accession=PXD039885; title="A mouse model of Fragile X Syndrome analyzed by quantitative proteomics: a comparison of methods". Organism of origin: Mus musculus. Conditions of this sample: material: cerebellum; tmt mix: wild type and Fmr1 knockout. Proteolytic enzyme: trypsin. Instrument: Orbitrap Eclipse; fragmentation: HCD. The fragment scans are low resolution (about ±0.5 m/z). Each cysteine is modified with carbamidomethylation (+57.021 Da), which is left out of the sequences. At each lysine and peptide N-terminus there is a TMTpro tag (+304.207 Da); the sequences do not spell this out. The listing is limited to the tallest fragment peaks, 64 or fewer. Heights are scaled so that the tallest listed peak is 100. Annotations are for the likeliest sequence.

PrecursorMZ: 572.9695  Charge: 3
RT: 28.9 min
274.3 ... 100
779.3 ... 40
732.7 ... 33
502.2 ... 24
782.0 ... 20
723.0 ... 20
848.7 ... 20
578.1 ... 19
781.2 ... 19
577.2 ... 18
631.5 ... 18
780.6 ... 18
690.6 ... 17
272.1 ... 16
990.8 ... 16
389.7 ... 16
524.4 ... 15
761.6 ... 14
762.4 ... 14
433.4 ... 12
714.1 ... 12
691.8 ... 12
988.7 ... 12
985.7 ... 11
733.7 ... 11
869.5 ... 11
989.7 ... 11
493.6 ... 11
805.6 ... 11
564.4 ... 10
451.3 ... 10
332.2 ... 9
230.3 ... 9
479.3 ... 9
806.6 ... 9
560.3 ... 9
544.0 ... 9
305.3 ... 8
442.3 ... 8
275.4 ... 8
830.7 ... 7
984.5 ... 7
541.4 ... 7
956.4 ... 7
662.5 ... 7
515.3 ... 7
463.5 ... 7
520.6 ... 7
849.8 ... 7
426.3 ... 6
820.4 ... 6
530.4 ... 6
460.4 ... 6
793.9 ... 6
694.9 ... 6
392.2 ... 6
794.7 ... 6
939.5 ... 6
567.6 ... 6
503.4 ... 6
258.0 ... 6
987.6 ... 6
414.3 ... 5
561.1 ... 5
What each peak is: 274.3 [y2+]; 631.5 [y6+]; 732.7 [y7+]; 869.5 [y8+]; 433.4 [b1+]; 520.6 [b2+]; 690.6 [b4+]; 761.6 [b5+]; 848.7 [b6+]; 985.7 [b7+]; 493.6 [b7++]; 544.0 [b8++]; 426.3 [y8-H2O++]; 830.7 [b6-H2O+]; 662.5 [a4+]; 733.7 [y7+ M+1]; 849.8 [b6+ M+1]
Best hit: QSGLASHTANGDVR
How sure: secure
Formula: C64[13C]7H118N22[15N]2O25 | Precursor mass error: -0.5 ppm | Intensity explained: 37% | Cleavages seen: 8 of 13 | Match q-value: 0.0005 | From protein: Rabenosyn-5 (Rbsn, Q80Y56) | Location: 414-427 | Taxon: Mus musculus | Residues the ladder does not order: G3-L4, A9-D12, V13-R14